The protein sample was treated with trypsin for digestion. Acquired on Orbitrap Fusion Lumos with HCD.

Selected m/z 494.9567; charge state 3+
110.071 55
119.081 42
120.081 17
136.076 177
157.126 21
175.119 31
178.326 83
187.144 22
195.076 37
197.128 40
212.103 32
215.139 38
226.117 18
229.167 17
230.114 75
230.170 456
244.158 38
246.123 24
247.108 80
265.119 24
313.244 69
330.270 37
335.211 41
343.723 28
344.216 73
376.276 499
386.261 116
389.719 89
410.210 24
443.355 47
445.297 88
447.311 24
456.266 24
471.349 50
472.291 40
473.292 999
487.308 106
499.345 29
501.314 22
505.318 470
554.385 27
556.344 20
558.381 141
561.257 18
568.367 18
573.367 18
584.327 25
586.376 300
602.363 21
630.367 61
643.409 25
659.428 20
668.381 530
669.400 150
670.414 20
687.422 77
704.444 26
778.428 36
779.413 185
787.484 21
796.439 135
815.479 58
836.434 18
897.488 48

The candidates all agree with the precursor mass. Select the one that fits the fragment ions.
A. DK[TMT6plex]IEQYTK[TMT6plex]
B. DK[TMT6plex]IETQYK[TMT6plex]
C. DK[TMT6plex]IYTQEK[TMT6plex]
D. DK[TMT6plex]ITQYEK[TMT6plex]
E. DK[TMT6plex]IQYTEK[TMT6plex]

It's D: DK[TMT6plex]ITQYEK[TMT6plex].

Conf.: 99%
Peaks accounted for: 473.292 is b2, 668.381 is y3, 376.276 is y1, 505.318 is y2, 230.170 is intact tag, 586.376 is b3, 779.413 is y4-NH3, 136.076 is imm(Y), 558.381 is a3, 796.439 is y4, 487.308 is y2-H2O, 389.719 is y4-H2O++, 445.297 is a2, 687.422 is b4, 230.114 is int(TQ), 344.216 is b4++, 815.479 is b5, 471.349 is int(K[TMT6plex]I), 897.488 is y5, 443.355 is int(K[TMT6plex]I-CO), 335.211 is b4-H2O++, 197.128 is int(IT-H2O), 244.158 is y2-H2O++, 215.139 is int(IT), 778.428 is y4-H2O, 212.103 is int(TQ-H2O), 456.266 is b2-NH3, 187.144 is int(IT-CO), 787.484 is a5, 659.428 is a4, 568.367 is b3-H2O